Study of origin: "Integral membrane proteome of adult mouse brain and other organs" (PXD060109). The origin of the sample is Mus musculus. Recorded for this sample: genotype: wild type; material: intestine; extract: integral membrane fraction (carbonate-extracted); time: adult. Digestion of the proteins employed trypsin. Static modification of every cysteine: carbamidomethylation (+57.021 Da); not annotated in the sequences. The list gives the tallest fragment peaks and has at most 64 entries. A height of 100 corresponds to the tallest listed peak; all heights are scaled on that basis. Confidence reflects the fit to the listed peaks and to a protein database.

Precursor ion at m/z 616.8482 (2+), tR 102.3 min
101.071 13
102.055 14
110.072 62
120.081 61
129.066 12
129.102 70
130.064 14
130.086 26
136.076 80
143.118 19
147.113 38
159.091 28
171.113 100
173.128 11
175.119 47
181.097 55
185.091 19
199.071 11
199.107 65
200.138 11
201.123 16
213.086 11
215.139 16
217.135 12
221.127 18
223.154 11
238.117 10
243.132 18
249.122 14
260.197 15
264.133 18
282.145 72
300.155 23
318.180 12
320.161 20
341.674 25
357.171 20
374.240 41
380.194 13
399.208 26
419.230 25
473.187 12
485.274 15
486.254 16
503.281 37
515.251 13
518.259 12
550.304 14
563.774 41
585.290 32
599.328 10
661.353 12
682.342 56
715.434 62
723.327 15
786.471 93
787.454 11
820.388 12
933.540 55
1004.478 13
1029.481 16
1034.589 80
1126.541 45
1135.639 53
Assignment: PTTFAVIENLK
Est. probability: 99%
Other candidates: none found
Modified residues: none
Molecular formula: C57H93N13O17
Backbone bonds with an ion: 9 of 10
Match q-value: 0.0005
Protein's organism: Mus musculus
Observed mass: 1231.682 Da
Fragment annotation: 102.055 imm E, 120.081 imm F, 129.102 y1-18, 130.086 y1-17, 147.113 y1, 171.113 a2, 181.097 b2-18, 199.107 b2, 215.139 internal IE-28, 221.127 internal TF-28, 243.132 internal IE, 249.122 internal TF, 260.197 y2, 282.145 b3-18, 300.155 b3, 318.180 internal FAV, 320.161 internal TFA, 374.240 y3, 419.230 internal TFAV, 485.274 y4-18, 486.254 y4-17, 503.281 y4, 518.259 b5, 715.434 y6, 786.471 y7, 933.540 y8, 1034.589 y9, 1135.639 y10